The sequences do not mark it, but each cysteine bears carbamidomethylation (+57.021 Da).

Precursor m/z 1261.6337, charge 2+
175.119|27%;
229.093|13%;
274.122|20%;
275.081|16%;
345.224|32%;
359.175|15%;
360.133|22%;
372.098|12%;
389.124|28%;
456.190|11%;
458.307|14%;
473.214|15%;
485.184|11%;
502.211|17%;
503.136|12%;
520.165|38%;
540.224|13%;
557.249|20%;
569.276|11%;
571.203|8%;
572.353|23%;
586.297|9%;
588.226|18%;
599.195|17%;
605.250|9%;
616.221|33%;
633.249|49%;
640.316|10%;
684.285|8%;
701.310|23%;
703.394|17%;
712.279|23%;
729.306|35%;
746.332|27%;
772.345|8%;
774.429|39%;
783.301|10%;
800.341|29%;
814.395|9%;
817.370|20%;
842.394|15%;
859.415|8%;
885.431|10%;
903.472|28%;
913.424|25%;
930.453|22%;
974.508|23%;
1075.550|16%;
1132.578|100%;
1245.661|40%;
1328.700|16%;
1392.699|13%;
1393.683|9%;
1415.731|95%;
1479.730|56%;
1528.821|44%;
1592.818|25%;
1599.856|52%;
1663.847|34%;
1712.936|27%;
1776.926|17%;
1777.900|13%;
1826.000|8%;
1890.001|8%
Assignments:
m/z 175.119: y1 +R
m/z 345.224: y3 +GI
m/z 458.307: y4 +L
m/z 572.353: y5 +N
m/z 703.394: y6 +M
m/z 774.429: y7 +A
m/z 903.472: y8 +E
m/z 974.508: y9 +A
m/z 1075.550: y10 +T
m/z 1132.578: y11 +G
m/z 1245.661: y12 +I
m/z 1392.699: y13 +M[Oxidation]
m/z 1479.730: y14 +S
m/z 1592.818: y15 +I
m/z 1663.847: y16 +A
m/z 1776.926: y17 +L
m/z 274.122: b2 +IC
m/z 502.211: b4 +NN
m/z 633.249: b5 +M
m/z 746.332: b6 +L
m/z 859.415: b7 +L
m/z 930.453: b8 +A
m/z 1328.700: y13-CH4SO
m/z 1415.731: y14-CH4SO
m/z 1528.821: y15-CH4SO
m/z 1599.856: y16-CH4SO
m/z 1712.936: y17-CH4SO
m/z 485.184: b4-NH3
m/z 616.221: b5-NH3
m/z 729.306: b6-NH3
m/z 842.394: b7-NH3
m/z 913.424: b8-NH3
m/z 605.250: a5
m/z 229.093: int NN
m/z 275.081: int CN
m/z 359.175: int NML
m/z 360.133: int NNM
m/z 389.124: int CNN
m/z 473.214: int NNML
m/z 520.165: int CNNM
Proposed peptide: ICNNMLLAISM[Oxidation]IGTAEAMNLGIR
Estimated confidence: 99%
Elemental formula: C105H184N30O33S4
Theoretical neutral mass: 2521.2525 Da
Share of listed intensity explained: 78%
Backbone bonds with an ion: 19 of 22
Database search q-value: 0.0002
Protein's organism: Homo sapiens
Precursor neutral mass: 2521.253 Da

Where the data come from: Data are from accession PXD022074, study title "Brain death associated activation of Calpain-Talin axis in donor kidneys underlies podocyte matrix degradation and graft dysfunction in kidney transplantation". The sample under study is from Homo sapiens. Sample details: run type: fraction series; material: kidney cortex biopsy, pooled; fraction: gel slice 17. The digesting enzyme was trypsin. Instrument of acquisition: Q Exactive HF.